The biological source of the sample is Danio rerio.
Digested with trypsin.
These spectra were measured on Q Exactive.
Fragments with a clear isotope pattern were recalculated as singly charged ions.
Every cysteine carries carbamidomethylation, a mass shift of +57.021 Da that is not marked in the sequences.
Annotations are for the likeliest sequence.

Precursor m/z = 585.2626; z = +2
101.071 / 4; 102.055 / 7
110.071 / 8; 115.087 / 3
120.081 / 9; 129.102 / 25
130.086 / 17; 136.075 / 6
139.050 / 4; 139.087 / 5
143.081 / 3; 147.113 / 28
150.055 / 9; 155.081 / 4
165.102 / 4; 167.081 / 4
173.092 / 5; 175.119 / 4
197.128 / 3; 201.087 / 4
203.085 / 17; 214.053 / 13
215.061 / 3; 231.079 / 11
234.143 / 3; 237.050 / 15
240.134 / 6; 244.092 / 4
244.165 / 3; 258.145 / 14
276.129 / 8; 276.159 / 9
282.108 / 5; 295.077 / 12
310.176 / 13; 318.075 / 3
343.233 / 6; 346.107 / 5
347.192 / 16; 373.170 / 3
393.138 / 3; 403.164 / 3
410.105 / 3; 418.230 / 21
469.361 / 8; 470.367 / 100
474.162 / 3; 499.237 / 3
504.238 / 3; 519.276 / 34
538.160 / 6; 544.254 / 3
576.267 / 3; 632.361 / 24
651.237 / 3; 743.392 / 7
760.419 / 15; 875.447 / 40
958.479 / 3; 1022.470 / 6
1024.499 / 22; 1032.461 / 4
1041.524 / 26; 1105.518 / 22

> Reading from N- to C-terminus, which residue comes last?
K, that is, lysine.

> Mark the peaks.
101.07 [Q immonium]; 102.06 [E immonium]; 129.10 [y(1)-H2O]; 130.09 [y(1)-NH3]; 147.11 [y(1)]; 231.08 [b(2)-CH4SO]; 258.15 [y(2)-H2O]; 295.08 [b(2)]; 346.11 [b(3)-CH4SO]; 347.19 [y(3)]; 373.17 [internal-TAAE]; 410.11 [b(3)]; 418.23 [y(4)]; 474.16 [b(4)-CH4SO]; 519.28 [y(5)]; 538.16 [b(4)]; 632.36 [y(6)]; 743.39 [y(7)-NH3]; 760.42 [y(7)]; 875.45 [y(8)]; 958.48 [y(9)-CH4SO]

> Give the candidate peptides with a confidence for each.
M[+15.9949]M[+15.9949]DQLTAAEK - confident

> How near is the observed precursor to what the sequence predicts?
The calculated value is m/z 585.2625, and the resulting error is +0.2 ppm.

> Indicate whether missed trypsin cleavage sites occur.
No site was missed.

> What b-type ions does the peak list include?
b2, b3 and b4.

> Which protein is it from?
Laminin subunit gamma-1 (lamc1, Q1LVF0), residues 1448 to 1457.